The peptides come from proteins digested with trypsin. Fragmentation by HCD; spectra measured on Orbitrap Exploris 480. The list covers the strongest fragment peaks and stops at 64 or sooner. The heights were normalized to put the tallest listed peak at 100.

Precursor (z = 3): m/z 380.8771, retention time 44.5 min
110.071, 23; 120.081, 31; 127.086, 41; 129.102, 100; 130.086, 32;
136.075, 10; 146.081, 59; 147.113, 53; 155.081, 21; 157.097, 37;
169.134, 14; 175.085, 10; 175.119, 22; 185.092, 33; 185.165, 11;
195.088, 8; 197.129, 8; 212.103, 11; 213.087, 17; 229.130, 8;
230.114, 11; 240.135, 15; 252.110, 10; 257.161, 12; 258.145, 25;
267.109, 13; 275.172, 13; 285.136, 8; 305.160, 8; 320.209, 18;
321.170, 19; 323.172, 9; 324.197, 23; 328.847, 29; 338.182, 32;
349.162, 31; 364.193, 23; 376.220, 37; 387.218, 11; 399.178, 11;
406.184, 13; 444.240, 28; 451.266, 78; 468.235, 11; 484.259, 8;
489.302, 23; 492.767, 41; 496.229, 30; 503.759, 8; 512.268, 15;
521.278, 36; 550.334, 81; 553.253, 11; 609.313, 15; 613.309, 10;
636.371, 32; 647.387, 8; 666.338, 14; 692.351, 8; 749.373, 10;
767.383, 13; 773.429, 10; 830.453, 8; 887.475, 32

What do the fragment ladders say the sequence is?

For precursor m/z 380.8771 and charge 3+: neutral mass 1139.609 Da.

y series, read from the C-terminus, beginning at water plus a proton (19.018):
y1 147.113: +128.095 = K
y2 275.172: +128.059 = Q
y3 376.220: +101.048 = T
y4 489.302: +113.082 = L/I
y5 636.371: +147.069 = F
y6 773.429: +137.058 = H
y7 830.453: +57.024 = G
y8 887.475: +57.022 = G
From the final y ion to the full peptide (MH+): 253.14 = a gap that fits P + R (order open)

These singly charged ions give only part of the sequence: (253.14 Da)GGHFLTQK. Each L may be isoleucine.

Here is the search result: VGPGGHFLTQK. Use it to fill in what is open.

- VGP: calculated 253.143, observed 253.14
Calculated mass 1139.609 Da; observed 1139.609 Da.

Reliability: firm
Peak identities:
129.10	a2
147.11	y1
127.09	internal GP-CO
492.77	y9 2+
157.10	b2
376.22	y3
521.28	y10 2+
130.09	y1-NH3
887.48	y8
636.37	y5
349.16	internal PGGH
120.08	imm(F)
496.23	internal PGGHF
328.85	y9 3+
444.24	y8 2+
258.15	y2-NH3
110.07	imm(H)
489.30	y4
155.08	internal GP
512.27	y10-H2O 2+
609.31	internal PGGHFL
275.17	y2
257.16	y2-H2O
212.10	internal GPG
399.18	internal GGHF
230.11	internal TQ
387.22	y6 2+
252.11	internal GGH
773.43	y6
195.09	internal GH
285.14	internal HF
830.45	y7
484.26	y9-NH3 2+